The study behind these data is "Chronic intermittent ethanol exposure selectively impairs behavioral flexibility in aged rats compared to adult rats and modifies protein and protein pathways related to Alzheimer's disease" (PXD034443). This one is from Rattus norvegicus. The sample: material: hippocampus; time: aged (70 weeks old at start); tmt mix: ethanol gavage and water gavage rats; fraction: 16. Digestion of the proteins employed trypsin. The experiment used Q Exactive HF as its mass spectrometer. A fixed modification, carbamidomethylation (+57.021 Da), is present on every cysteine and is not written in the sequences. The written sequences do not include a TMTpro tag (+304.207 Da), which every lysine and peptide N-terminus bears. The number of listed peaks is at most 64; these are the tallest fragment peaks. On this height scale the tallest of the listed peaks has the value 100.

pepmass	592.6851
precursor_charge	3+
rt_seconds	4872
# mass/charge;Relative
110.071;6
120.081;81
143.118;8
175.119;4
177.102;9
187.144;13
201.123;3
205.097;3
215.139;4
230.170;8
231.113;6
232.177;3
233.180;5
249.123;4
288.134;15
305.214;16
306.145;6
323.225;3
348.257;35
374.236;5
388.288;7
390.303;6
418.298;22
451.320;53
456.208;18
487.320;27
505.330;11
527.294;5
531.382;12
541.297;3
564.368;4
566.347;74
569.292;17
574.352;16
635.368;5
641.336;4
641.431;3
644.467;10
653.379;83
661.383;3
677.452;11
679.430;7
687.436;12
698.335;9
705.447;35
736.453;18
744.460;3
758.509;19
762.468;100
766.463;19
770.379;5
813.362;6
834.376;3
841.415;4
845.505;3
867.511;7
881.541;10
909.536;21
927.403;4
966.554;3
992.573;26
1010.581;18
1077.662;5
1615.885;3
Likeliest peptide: ISSIGFTLSDK - 99%
Precursor error: +0.5 ppm
Matched intensity: 75%
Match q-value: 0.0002
Protein: Complex I intermediate-associated protein 30, mitochondrial (Ndufaf1, A6HPG9)
Protein positions: 280-290
Organism: Rattus norvegicus
Observed mass: 1775.033 Da
Order taken from the database: S3-I4
Labelled peaks: immonium F 120.081, internal-GF-CO 177.102, internal-TL-CO 187.144, internal-SI 201.123, internal-GF 205.097, internal-TL 215.139, internal-FT-H2O 231.113, internal-FT 249.123, internal-GFT-H2O 288.134, intact tag 305.214, internal-GFT 306.145, a1 390.303, b1 418.298, y1 451.320, b2-H2O 487.320, b2 505.330, y7-H2O^2 527.294, a3 564.368, y2 566.347, b3-H2O 574.352, y3-H2O 635.368, y3 653.379, a4 677.452, b4-H2O 687.436, b4 705.447, b5-H2O 744.460, b5 762.468, y4 766.463, y5 867.511, a6 881.541, b6 909.536, b7-H2O 992.573, b7 1010.581